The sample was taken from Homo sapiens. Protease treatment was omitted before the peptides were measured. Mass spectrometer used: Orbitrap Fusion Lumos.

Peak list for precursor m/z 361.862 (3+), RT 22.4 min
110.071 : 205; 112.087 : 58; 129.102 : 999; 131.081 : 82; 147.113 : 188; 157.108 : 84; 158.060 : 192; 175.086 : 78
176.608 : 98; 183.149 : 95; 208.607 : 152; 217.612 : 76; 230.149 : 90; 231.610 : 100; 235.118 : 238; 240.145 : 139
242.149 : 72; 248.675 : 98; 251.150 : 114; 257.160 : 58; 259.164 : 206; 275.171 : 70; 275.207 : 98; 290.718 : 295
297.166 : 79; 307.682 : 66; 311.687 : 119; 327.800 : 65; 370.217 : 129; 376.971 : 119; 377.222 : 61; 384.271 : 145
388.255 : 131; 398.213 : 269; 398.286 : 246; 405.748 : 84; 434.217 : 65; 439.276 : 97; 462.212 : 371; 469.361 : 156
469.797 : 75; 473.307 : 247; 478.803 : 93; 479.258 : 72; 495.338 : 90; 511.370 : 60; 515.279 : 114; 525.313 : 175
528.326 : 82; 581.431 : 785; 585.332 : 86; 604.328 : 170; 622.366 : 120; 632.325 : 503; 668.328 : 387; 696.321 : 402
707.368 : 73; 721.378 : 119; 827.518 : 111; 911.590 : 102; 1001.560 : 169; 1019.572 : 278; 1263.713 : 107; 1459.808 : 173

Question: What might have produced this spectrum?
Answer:
  RM(+15.99)GTPHLQK [firm]

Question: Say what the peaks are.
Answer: 147.113 is y1 +K | 275.171 is y2 +Q | 388.255 is y3 +L | 525.313 is y4 +H | 622.366 is y5 +P | 311.687 is y5^2 | 462.212 is b4 | 231.610 is b4^2 | 696.321 is b6 +PH | 129.102 is y1-H2O | 257.160 is y2-H2O | 240.145 is b2-CH4SO | 297.166 is b3-CH4SO | 398.213 is b4-CH4SO | 632.325 is b6-CH4SO | 434.217 is a4 | 668.328 is a6 | 110.071 is imm(H) | 112.087 is imm(R-NH3)

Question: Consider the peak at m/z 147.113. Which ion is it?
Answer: m/z 147.113 corresponds to y1, i.e. the last residue (K), charge 1+.

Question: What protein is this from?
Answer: Dynamin-2 (DNM2, P50570), residues 271 to 279 (shared; other genes: 1).

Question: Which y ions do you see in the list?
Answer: y1, y2, y3, y4 and y5.

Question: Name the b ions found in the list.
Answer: b4 and b6.